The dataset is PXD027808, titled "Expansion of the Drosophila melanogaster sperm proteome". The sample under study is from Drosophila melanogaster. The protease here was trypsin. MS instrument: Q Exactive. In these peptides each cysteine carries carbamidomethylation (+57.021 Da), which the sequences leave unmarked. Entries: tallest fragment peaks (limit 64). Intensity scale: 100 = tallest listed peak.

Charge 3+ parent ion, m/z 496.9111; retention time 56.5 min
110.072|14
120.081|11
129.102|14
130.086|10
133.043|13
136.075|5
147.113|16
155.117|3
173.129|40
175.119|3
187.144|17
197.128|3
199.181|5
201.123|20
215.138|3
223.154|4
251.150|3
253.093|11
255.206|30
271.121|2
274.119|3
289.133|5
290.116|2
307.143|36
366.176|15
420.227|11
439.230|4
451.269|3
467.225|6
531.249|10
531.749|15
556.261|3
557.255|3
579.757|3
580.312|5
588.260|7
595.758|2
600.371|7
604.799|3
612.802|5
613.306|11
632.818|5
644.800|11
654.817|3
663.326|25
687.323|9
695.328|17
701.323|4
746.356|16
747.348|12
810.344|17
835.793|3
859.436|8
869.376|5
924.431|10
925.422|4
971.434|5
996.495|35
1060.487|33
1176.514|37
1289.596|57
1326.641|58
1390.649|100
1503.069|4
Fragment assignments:
147.113 y(1)
307.143 y(2)
420.227 y(3)
810.344 y(6)
1060.487 y(8)
588.260 y(9) 2+
644.800 y(10) 2+
695.328 y(11) 2+
201.123 b(2)
129.102 y(1)-H2O
130.086 y(1)-NH3
289.133 y(2)-H2O
290.116 y(2)-NH3
859.436 y(7)-CH4SO
996.495 y(8)-CH4SO
556.261 y(9)-CH4SO 2+
579.757 y(9)-NH3 2+
612.802 y(10)-CH4SO 2+
663.326 y(11)-CH4SO 2+
173.129 a(2)
366.176 int LDH
467.225 int TLDH
110.072 immonium H
133.043 immonium C(cam)
ID: VTLDHIM(ox)NELCK
Reliability: 99%
Not ruled out: none
Calculated mass: 1487.7112 Da
Precursor error: +0.2 ppm
Share of listed intensity explained: 42%
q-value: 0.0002
Order not fixed by the main ion series: H5-I6, M7-E9